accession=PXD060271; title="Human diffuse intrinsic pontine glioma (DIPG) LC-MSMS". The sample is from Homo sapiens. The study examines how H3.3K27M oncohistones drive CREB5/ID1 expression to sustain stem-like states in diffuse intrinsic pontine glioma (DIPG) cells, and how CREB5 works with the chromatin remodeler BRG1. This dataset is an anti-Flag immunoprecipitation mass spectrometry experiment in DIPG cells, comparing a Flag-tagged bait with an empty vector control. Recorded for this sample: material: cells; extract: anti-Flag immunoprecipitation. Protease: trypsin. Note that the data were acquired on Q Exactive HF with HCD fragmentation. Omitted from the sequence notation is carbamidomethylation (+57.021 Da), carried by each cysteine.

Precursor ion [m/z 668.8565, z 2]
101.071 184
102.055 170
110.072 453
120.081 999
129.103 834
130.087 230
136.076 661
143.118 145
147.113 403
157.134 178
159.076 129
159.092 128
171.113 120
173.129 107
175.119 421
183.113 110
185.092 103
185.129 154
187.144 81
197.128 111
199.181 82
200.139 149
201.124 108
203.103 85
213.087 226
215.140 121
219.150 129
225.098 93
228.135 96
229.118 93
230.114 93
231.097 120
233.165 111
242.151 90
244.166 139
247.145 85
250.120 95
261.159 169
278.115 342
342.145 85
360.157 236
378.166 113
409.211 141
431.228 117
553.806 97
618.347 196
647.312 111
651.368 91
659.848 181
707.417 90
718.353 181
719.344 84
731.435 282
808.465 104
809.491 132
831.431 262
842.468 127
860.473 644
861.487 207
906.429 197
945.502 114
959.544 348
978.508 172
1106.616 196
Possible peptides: {"ETFVEIDDLKK": 0.99}
Elemental formula: C60H97N13O21 | Calculated monoisotopic mass: 1335.6922 Da | Backbone bonds with an ion: 6 of 10 | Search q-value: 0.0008 | Source protein: Isoform 2 of Eukaryotic translation initiation factor 3 subunit J (EIF3J, O75822-2) | Location: 134-144 | Taxon: Homo sapiens
Peak annotations:
102.055: a(1)+
120.081: Imm-F
129.103: y(1)-H2O+
130.087: y(1)-NH3+
147.113: y(1)+
203.103: a(2)+
213.087: b(2)-H2O+
231.097: b(2)+
360.157: b(3)-H2O+
378.166: b(3)+
553.806: y(9)++
618.347: y(5)+
659.848: p-H2O++
731.435: y(6)+
842.468: y(7)-H2O+
860.473: y(7)+
959.544: y(8)+
1106.616: y(9)+